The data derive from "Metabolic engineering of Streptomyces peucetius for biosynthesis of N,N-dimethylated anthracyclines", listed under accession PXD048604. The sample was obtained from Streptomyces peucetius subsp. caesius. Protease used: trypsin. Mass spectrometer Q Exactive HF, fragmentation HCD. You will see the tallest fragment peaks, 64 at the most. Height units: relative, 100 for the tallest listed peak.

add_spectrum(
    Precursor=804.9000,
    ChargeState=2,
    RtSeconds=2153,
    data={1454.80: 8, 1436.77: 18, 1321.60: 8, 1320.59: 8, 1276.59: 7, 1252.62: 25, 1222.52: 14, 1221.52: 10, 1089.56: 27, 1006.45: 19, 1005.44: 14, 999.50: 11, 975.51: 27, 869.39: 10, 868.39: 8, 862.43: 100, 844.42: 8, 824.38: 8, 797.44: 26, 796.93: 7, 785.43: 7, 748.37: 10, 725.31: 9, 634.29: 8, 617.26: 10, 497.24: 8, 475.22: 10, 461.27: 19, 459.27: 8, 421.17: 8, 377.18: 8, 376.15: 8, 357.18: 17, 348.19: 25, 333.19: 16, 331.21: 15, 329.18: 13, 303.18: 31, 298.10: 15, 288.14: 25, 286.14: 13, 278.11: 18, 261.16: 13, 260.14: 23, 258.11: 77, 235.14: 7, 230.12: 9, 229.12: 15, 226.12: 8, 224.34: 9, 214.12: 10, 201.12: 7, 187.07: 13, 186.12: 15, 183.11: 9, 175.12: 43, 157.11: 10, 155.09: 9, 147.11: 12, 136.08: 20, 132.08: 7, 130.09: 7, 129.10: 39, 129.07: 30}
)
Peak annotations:
- 129.07: b2
- 129.10: y1-H2O
- 130.09: y1-NH3
- 136.08: imm. Y
- 147.11: y1
- 183.11: internal-LS-H2O
- 187.07: internal-GE
- 201.12: internal-LS
- 229.12: internal-EV
- 230.12: a3
- 258.11: b3
- 261.16: y2
- 278.11: internal-YN
- 286.14: internal-GEV
- 329.18: a4
- 348.19: y3
- 357.18: b4
- 377.18: internal-VYN
- 461.27: y4
- 617.26: b6-NH3
- 634.29: b6
- 844.42: y9-H2O
- 862.43: y9
- 975.51: y10
- 1089.56: y11
- 1252.62: y12
Proposed sequence: AGEVYNIGGGTELSNK - 0.99
Mods: none
Stretches of unproven order: A1-G2, G8-E12